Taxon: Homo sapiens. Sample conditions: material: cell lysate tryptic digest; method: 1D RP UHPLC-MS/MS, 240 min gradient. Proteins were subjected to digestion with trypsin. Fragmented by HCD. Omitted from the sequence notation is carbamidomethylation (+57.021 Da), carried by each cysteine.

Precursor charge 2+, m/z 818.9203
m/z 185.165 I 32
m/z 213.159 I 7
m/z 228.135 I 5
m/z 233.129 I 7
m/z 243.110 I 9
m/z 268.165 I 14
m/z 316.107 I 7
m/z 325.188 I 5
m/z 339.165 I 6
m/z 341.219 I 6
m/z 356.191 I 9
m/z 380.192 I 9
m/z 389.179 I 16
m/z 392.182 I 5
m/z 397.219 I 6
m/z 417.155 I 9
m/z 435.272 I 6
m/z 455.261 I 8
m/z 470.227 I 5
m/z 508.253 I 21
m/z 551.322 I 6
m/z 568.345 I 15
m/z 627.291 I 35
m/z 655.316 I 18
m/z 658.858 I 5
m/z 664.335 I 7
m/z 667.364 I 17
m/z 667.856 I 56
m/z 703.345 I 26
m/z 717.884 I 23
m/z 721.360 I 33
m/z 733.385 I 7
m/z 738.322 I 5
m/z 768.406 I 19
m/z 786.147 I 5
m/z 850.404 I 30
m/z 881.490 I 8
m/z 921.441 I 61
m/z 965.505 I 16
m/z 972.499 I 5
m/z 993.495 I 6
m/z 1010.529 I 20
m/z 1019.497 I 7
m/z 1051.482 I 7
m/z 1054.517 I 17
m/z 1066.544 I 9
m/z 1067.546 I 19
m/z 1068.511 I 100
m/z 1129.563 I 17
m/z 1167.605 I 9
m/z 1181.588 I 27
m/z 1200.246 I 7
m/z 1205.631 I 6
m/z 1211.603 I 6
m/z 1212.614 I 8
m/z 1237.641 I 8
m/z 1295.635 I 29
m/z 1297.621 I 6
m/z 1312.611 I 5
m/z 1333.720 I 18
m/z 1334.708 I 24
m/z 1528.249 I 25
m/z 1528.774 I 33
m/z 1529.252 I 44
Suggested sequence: LVQNLFAEGNDLFR via the M+1 peak (90%)
Elemental formula: C74H114N20O22; Calculated mass: 1634.8417 Da; Bonds covered: 9 of 13; Organism: Homo sapiens; Measured neutral mass: 1635.826 Da (M+1 peak)
Explained peaks: 185.165 (a2) | 213.159 (b2) | 341.219 (b3) | 356.191 (internal-QNL) | 435.272 (y3) | 455.261 (b4) | 551.322 (b5-NH3) | 568.345 (b5) | 664.335 (y5) | 703.345 (y6-H2O) | 721.360 (y6) | 850.404 (y7) | 921.441 (y8) | 1051.482 (y9-NH3) | 1068.511 (y9) | 1181.588 (y10) | 1295.635 (y11)